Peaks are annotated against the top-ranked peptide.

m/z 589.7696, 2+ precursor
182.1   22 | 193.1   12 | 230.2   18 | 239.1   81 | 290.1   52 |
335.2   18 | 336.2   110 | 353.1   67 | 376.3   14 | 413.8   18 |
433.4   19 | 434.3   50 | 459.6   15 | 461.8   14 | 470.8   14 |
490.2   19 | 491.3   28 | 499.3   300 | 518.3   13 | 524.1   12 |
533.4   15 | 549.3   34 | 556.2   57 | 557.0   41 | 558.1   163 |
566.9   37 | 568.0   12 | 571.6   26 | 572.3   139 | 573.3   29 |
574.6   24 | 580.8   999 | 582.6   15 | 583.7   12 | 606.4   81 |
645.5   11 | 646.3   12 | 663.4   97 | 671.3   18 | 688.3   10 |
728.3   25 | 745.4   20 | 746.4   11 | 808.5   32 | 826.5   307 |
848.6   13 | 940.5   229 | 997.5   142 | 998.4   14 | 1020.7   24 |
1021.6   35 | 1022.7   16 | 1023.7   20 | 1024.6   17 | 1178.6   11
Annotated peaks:
y1	182.1
y2	239.1
y3	353.1
b2	434.3
b3	491.3
b4	606.4
b5	663.4
b6	826.5
b7	940.5
b8	997.5
y3-NH3	336.2
y5-NH3	556.2
y7-NH3	728.3
b6-H2O	808.5
parent-H2O++	580.8
b8 iso1	998.4
Top hit: [+229.1629]-GFGDGYNGY (0.99)
Explained intensity: 64% | Bond coverage: 7 of 8 | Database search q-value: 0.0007 | From protein: Heterogeneous nuclear ribonucleoproteins A2/B1 (HNRNPA2B1, P22626) | Observed mass: 1177.525 Da | Cleavage: one end was not made by the enzyme | Residues the ladder does not order: G1-F2

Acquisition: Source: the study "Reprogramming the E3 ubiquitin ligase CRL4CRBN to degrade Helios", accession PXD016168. The sample was sourced from Homo sapiens. Sample details: run type: fraction series; strain: Jurkat; material: cells; health: T-cell acute lymphoblastic leukemia cell line; time: 4 hours; tmt channels: vehicle (DMSO) x3, ALV1 1 µM, ALV2 1 µM; fraction: 15. Cleaved with trypsin. Tandem mass spectra were obtained on Orbitrap Fusion Lumos by means of CID fragmentation. Low-resolution MS/MS; allow 0.5 m/z on fragment masses.